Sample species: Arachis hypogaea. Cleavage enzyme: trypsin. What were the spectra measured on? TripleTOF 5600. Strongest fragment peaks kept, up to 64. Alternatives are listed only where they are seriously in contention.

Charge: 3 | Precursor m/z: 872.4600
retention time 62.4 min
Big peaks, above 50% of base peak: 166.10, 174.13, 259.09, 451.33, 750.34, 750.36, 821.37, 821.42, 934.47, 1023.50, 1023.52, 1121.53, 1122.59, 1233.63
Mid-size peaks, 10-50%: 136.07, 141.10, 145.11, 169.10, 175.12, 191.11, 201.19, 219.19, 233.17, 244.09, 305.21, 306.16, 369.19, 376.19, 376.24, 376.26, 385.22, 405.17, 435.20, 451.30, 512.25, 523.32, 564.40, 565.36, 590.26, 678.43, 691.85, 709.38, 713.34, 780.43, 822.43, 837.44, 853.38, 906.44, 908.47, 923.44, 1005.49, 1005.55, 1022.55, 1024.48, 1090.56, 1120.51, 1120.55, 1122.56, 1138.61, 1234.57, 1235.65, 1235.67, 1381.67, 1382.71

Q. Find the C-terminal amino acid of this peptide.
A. Arginine, symbol R.

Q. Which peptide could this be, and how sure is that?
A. (+304.21)-AFADAGADVLFIDALASVEEMR
Posterior probability: 99%

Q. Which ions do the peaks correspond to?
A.
ion	m/z
y1	175.12
internal DAG	244.09
y2	306.16
internal FID	376.19
b1	376.24
internal FADA	405.17
y3	435.20
b2	523.32
b4	709.38
y6	750.34
b5	780.43
y7	821.37
b6	837.44
b7	908.47
y8	934.47
y9	1005.49
b8	1023.50
y10	1120.51
y21++	1120.55
b9	1122.56
y11	1233.63
b10	1235.65
b11	1382.71

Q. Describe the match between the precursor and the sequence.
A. The m/z calculates to 872.4491, so the error is +12.5 ppm.

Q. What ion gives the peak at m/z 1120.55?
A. You are looking at y21++ at m/z 1120.55, which corresponds to the last 21 residues (FADAGADVLFIDALASVEEMR), charge 2+.

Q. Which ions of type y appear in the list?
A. y1, y2, y3, y6, y7, y8, y9, y10, y11 and y21.